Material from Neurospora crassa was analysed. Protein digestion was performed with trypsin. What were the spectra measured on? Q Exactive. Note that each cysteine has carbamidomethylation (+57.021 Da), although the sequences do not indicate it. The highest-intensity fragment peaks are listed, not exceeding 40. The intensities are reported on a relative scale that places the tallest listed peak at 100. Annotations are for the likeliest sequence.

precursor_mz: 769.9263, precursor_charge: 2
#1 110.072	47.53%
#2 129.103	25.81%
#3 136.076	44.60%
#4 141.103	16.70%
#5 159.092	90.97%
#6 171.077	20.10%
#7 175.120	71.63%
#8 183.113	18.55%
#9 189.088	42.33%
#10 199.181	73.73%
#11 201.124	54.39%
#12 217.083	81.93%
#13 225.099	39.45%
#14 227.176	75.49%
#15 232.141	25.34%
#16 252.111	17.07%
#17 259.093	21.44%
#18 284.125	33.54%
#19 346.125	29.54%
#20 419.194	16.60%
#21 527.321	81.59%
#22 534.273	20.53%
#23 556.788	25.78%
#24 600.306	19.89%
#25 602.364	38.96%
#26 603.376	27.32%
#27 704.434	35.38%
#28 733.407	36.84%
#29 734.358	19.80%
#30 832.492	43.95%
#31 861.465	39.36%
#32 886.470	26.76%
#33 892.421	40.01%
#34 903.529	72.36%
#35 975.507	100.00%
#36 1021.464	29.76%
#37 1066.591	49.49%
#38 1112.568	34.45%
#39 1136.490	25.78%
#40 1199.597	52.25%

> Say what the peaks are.
110.072 Imm-H; 175.120 y1; 183.113 internal-IS-H2O; 199.181 a2; 201.124 internal-IS; 225.099 internal-SH; 227.176 b2; 232.141 y2; 252.111 internal-HN; 556.788 y10++; 600.306 y11++; 602.364 y6; 733.407 y7; 861.465 y8; 975.507 y9; 1112.568 y10; 1199.597 y11

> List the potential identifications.
LLISHNQMGTVIGR
Chance of being right: 0.99

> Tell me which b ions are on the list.
b2.

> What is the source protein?
KH domain RNA-binding protein (NCU06251, U9W326), residues 140 to 153.